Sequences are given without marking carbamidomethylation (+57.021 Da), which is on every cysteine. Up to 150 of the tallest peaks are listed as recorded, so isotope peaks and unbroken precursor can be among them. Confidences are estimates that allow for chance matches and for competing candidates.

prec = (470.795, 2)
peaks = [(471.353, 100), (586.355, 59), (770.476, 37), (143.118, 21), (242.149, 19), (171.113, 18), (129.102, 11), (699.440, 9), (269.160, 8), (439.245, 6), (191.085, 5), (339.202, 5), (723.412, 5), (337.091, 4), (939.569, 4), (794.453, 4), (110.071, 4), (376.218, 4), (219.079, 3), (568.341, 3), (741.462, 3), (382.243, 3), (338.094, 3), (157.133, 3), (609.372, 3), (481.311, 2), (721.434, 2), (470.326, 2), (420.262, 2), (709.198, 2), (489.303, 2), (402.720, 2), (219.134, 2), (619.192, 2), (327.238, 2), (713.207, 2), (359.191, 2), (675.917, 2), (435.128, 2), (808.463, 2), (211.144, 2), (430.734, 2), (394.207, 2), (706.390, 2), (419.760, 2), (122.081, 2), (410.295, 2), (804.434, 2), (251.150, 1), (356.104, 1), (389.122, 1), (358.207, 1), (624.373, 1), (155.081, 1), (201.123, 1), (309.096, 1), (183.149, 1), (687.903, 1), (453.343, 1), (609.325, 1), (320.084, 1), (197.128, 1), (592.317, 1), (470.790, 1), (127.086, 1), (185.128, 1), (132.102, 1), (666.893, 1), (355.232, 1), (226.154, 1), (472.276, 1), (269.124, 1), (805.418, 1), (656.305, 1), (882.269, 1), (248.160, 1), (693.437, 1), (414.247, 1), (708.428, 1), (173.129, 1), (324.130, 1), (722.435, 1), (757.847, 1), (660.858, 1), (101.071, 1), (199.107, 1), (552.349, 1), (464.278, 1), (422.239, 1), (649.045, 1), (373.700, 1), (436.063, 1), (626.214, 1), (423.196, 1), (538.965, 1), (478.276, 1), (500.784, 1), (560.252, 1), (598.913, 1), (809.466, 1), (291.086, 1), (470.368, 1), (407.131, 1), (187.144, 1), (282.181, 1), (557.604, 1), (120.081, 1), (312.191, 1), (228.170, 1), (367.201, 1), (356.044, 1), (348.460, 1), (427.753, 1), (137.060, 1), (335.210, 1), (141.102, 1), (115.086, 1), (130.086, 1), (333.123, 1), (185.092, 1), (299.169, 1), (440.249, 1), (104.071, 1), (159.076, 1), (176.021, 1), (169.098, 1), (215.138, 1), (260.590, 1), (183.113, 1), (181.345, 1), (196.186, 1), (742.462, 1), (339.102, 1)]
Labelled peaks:
ion	m/z
y_2	248.160
y_3	376.218
y_4	489.303
y_5	586.355
y_6	699.440
y_7	770.476
b_2	171.113
b_3	242.149
b_4	355.232
y_1-H2O	129.102
y_1-NH3	130.086
y_3-H2O	358.207
y_3-NH3	359.191
y_5-H2O	568.341
a_2	143.118
a_4	327.238
internal AL-CO	157.133
internal LP-CO	183.149
internal AL	185.128
internal LP	211.144
internal ALP	282.181
internal PLQ	339.202
internal PLQT	440.249
imm. Q	101.071
Possible identities:
#1 AVALPLQTK, 0.99
Formula: C43H77N11O12; Intensity explained: 45%; Bond coverage: 6 of 8; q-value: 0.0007; Protein match: Pleiotropic regulator 1 (PLRG1, O43660); Species: Homo sapiens; Order not fixed by the main ion series: A1-V2, T8-K9
Probable co-eluting peptide: M(ox)ANGAVIHL [z=2] - y_1 132.102, b_2 219.079, y_2 269.160, b_3 333.123, y_3 382.243, y_4 481.311, y_5 552.349, b_6 560.252, y_6 609.372, y_7 723.412, y_8 794.453

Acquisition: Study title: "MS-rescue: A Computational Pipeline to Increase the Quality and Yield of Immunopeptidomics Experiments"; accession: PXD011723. organism=Homo sapiens. Was there a digestion step? No, the peptides were measured without protease treatment. What were the spectra measured on? Orbitrap Fusion Lumos.